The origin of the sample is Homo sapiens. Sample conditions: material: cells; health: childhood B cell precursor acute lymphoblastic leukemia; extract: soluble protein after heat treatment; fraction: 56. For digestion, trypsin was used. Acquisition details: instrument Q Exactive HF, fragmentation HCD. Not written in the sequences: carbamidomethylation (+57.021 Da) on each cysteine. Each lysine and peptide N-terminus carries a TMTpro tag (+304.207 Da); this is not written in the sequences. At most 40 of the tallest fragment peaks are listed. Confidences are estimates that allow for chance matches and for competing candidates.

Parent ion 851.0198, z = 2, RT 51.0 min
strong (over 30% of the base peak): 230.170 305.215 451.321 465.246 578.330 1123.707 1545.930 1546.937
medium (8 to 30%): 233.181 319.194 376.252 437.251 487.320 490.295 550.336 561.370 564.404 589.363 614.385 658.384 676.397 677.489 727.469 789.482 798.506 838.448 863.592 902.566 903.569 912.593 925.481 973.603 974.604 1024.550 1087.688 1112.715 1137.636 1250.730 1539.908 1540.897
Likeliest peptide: CIPYSVLLK
Probability: 99%
Other candidates: none found
Modifications: only the fixed ones; Elemental formula: C67[13C]14H135N13[15N]4O19S; Monoisotopic mass: 1700.0192 Da; Matched intensity: 44%; Bond coverage: 7 of 8; Precursor neutral mass: 1700.025 Da; Residues whose order the peaks leave open: P3-Y4
Ions assigned: whole tag (305.215), a1 (437.251), y1 (451.321), b1 (465.246), a2 (550.336), y2 (564.404), b2 (578.330), y3 (677.489), b4 (838.448), y5 (863.592), b5 (925.481), b6 (1024.550), y7 (1123.707), b7 (1137.636)